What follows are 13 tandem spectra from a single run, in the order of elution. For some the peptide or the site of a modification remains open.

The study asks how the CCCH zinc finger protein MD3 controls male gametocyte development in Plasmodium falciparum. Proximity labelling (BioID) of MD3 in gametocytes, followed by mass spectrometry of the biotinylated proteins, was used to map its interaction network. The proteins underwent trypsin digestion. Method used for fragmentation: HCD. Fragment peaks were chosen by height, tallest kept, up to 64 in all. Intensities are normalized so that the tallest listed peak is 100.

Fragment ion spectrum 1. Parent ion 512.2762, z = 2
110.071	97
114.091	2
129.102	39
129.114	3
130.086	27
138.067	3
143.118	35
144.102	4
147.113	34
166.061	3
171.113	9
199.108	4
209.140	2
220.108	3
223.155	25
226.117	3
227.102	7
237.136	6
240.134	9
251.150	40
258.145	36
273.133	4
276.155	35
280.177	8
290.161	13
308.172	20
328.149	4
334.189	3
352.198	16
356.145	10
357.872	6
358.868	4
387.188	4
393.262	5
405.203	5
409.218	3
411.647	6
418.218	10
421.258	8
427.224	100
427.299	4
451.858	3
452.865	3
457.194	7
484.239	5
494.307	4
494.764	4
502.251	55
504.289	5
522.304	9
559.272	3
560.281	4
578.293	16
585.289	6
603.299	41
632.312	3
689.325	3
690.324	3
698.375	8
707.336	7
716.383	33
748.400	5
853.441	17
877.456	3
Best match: IHGTLPEEK (confident)
PTMs: none; Calculated mass: 1022.5397 Da; Error: -1.8 ppm; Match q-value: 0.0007; Neutral mass: 1022.538 Da
What each peak is: 110.071 -> imm H | 129.102 -> y1-H2O | 130.086 -> y1-NH3 | 147.113 -> y1 | 199.108 -> int PE-CO | 223.155 -> a2 | 227.102 -> int PE | 251.150 -> b2 | 258.145 -> y2-H2O | 276.155 -> y2 | 280.177 -> a3 | 290.161 -> b3-H2O | 308.172 -> b3 | 356.145 -> int PEE | 387.188 -> y3-H2O | 405.203 -> y3 | 409.218 -> b4 | 484.239 -> y4-H2O | 494.307 -> a5 | 502.251 -> y4 | 504.289 -> b5-H2O | 522.304 -> b5 | 698.375 -> y6-H2O | 716.383 -> y6 | 748.400 -> b7

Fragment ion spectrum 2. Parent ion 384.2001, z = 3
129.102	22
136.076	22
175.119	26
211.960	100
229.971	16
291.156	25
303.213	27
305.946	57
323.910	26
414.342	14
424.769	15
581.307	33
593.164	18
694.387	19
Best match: NNDIIYDKR (confident)
PTMs: none; Calculated mass: 1149.5778 Da; Error: +0.6 ppm; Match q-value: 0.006; Neutral mass: 1149.578 Da
What each peak is: 136.076 -> imm Y | 175.119 -> y1 | 291.156 -> y4 2+ | 303.213 -> y2 | 581.307 -> y4 | 694.387 -> y5

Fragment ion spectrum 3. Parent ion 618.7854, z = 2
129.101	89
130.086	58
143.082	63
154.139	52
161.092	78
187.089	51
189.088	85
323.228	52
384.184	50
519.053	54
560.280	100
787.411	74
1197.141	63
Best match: STTC(+57.02)NINVDGR (fairly confident)
PTMs: carbamidomethylation on C4; Calculated mass: 1235.5564 Da; Error: -0.2 ppm; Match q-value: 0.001; Neutral mass: 1235.556 Da
What each peak is: 161.092 -> a2 | 189.088 -> b2 | 560.280 -> y5 | 787.411 -> y7

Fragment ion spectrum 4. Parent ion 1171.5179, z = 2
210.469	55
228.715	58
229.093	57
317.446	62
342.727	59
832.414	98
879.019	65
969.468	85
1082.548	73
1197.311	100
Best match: NNTNSYSNDSYLHAQSGDVQK (tentative)
Neutral mass: 2341.021 Da
What each peak is: 229.093 -> b2 | 832.414 -> y8 | 969.468 -> y9 | 1082.548 -> y10

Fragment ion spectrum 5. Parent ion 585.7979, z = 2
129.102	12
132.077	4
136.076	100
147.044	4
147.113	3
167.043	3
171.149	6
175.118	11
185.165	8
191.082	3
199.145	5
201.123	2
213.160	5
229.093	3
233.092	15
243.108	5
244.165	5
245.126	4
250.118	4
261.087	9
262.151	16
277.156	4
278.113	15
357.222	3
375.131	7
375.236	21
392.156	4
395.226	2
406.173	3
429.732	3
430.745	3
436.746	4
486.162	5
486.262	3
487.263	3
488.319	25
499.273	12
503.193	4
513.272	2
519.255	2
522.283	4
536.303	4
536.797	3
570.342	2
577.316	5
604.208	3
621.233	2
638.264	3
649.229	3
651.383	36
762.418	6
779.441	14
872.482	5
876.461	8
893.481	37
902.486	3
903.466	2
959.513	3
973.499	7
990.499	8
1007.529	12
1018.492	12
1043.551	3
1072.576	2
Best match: YNNQYIISR (confident)
PTMs: none; Calculated mass: 1169.5829 Da; Error: -1.4 ppm; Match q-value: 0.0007; Neutral mass: 1169.581 Da
What each peak is: 136.076 -> imm Y | 175.118 -> y1 | 201.123 -> int IS | 229.093 -> int NN | 243.108 -> int NQ | 245.126 -> y2-NH3 | 250.118 -> a2 | 261.087 -> b2-NH3 | 262.151 -> y2 | 277.156 -> int YI | 278.113 -> b2 | 357.222 -> y3-H2O | 375.131 -> b3-NH3 | 375.236 -> y3 | 392.156 -> b3 | 406.173 -> int NQY | 488.319 -> y4 | 503.193 -> b4-NH3 | 519.255 -> int NQYI | 651.383 -> y5 | 762.418 -> y6-NH3 | 779.441 -> y6 | 876.461 -> y7-NH3 | 893.481 -> y7 | 990.499 -> y8-NH3 | 1007.529 -> y8

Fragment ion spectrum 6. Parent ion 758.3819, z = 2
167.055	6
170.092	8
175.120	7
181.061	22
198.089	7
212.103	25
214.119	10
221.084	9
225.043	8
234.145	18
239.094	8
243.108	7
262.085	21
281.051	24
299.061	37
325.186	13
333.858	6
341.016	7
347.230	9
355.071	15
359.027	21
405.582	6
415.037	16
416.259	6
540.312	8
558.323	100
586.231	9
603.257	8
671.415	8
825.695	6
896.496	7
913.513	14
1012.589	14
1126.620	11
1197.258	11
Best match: NM(+15.99)QNVQNIPNISK (confident)
PTMs: oxidation on M2; Calculated mass: 1514.7511 Da; Error: -1.2 ppm; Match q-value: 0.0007; Neutral mass: 1514.749 Da
What each peak is: 198.089 -> b2-CH4SO | 212.103 -> int PN | 214.119 -> int NV | 234.145 -> y2 | 243.108 -> int QN | 262.085 -> b2 | 325.186 -> int NIP | 347.230 -> y3 | 540.312 -> y5-H2O | 558.323 -> y5 | 586.231 -> b5-NH3 | 603.257 -> b5 | 671.415 -> y6 | 896.496 -> y8-NH3 | 913.513 -> y8 | 1012.589 -> y9 | 1126.620 -> y10

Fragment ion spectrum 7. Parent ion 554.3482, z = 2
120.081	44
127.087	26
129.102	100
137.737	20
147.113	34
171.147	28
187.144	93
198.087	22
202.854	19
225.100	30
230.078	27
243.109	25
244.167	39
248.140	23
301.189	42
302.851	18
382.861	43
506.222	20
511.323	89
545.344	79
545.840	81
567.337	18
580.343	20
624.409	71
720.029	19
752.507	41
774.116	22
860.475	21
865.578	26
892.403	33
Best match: QNIKLPLGPK (confident)
PTMs: none; Calculated mass: 1106.6812 Da; Error: +0.6 ppm; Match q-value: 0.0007; Neutral mass: 1106.682 Da
What each peak is: 129.102 -> y1-H2O | 147.113 -> y1 | 225.100 -> b2-H2O | 243.109 -> b2 | 244.167 -> y2 | 301.189 -> y3 | 511.323 -> y5 | 545.344 -> precursor-H2O 2+ | 545.840 -> precursor-NH3 2+ | 580.343 -> b5-NH3 | 624.409 -> y6 | 752.507 -> y7 | 865.578 -> y8

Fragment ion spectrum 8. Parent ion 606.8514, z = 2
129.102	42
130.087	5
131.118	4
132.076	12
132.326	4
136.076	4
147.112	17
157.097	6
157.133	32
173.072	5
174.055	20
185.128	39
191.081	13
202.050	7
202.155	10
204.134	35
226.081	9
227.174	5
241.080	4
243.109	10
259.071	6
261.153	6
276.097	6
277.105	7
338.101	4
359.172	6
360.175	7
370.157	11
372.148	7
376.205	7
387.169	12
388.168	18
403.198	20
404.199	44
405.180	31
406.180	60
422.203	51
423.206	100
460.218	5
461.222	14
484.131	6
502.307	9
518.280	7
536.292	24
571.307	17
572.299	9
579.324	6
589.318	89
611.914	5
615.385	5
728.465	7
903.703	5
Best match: NQEIILIQNK (fairly confident)
PTMs: none; Calculated mass: 1211.6874 Da; Error: +0.7 ppm; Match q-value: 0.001; Neutral mass: 1211.688 Da
What each peak is: 129.102 -> y1-H2O | 130.087 -> y1-NH3 | 147.112 -> y1 | 226.081 -> b2-NH3 | 243.109 -> b2 | 261.153 -> y2 | 372.148 -> b3 | 502.307 -> y4 | 615.385 -> y5 | 728.465 -> y6

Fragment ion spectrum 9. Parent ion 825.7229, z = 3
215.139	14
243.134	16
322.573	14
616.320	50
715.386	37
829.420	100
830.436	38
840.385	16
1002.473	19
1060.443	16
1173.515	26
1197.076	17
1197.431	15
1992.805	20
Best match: IETYNHMINGMNDINVNNNVR (fairly confident)
PTMs: none; Calculated mass: 2474.1431 Da; Error: +1.5 ppm; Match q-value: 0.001; Neutral mass: 2474.147 Da
What each peak is: 215.139 -> a2 | 243.134 -> b2 | 616.320 -> y5 | 715.386 -> y6 | 829.420 -> y7 | 1002.473 -> b8

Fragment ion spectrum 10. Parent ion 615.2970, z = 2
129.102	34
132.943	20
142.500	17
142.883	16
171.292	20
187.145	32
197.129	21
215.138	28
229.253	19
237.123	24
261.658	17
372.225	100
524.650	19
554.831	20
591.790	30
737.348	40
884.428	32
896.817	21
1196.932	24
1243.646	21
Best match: LTMFSYDPQK (fairly confident)
PTMs: none; Calculated mass: 1228.5798 Da; Error: -0.3 ppm; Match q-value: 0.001; Neutral mass: 1228.579 Da
What each peak is: 129.102 -> y1-H2O | 187.145 -> a2 | 197.129 -> b2-H2O | 215.138 -> b2 | 372.225 -> y3 | 737.348 -> y6 | 884.428 -> y7

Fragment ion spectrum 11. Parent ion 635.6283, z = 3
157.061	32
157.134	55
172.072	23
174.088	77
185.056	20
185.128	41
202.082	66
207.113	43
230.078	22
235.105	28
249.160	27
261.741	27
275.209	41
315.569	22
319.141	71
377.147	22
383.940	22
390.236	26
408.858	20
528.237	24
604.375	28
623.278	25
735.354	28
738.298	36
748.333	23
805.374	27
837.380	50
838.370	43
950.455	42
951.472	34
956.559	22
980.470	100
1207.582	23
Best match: NSSFFDNISC(+57.02)ETLDKK (fairly confident)
PTMs: carbamidomethylation on C10; Calculated mass: 1903.8622 Da; Error: +0.5 ppm; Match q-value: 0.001; Neutral mass: 1903.863 Da
What each peak is: 174.088 -> a2 | 185.056 -> b2-NH3 | 202.082 -> b2 | 275.209 -> y2 | 377.147 -> int FDN | 390.236 -> y3 | 604.375 -> y5 | 735.354 -> y12 2+ | 980.470 -> y8 | 1207.582 -> y10

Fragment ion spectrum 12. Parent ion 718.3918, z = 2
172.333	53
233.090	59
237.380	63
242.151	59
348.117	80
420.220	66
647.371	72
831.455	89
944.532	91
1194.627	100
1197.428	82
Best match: LQSYLTENNLLK (fairly confident)
PTMs: none; Calculated mass: 1434.7718 Da; Error: -1.9 ppm; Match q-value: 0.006; Neutral mass: 1434.769 Da
What each peak is: 242.151 -> b2 | 831.455 -> y7 | 944.532 -> y8 | 1194.627 -> y10

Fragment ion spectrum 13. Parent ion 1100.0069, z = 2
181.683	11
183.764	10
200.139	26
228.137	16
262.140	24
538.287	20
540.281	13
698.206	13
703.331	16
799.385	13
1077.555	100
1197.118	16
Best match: NLDDNC(+57.02)YNLPTNNLYIDK (tentative)
Neutral mass: 2197.999 Da
What each peak is: 200.139 -> a2 | 228.137 -> b2 | 262.140 -> y2 | 538.287 -> y4 | 540.281 -> int PTNNL | 1077.555 -> y9